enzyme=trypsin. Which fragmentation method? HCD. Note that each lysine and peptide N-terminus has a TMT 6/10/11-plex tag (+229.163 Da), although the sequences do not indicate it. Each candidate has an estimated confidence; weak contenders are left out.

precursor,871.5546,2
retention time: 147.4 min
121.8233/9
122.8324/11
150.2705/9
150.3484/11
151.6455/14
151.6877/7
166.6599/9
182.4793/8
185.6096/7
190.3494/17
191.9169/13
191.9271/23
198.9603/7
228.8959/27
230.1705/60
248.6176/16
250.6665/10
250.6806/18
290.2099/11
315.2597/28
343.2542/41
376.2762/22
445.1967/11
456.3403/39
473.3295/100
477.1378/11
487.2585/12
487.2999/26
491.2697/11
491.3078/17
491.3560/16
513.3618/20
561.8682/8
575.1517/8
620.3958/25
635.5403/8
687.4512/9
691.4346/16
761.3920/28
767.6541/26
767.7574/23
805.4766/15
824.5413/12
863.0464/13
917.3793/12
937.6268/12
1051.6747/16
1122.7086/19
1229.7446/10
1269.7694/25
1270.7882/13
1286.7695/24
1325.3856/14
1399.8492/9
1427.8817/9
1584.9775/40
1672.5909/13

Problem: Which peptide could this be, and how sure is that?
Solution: IIGPTLLNAFPK (prob. 99%)

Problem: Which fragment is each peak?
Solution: 230.1705 is cleaved tag, 315.2597 is a1, 343.2542 is b1, 376.2762 is y1, 456.3403 is b2, 473.3295 is y2, 513.3618 is b3, 620.3958 is y3, 691.4346 is y4, 805.4766 is y5, 824.5413 is b6, 863.0464 is prec-NH3^2, 937.6268 is b7, 1051.6747 is b8, 1122.7086 is b9, 1229.7446 is y9, 1269.7694 is b10, 1286.7695 is y10, 1399.8492 is y11

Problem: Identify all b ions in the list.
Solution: b1, b2, b3, b6, b7, b8, b9 and b10.

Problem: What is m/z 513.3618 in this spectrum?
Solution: Assignment for m/z 513.3618: b3, i.e. the first 3 residues (IIG), charge 1+.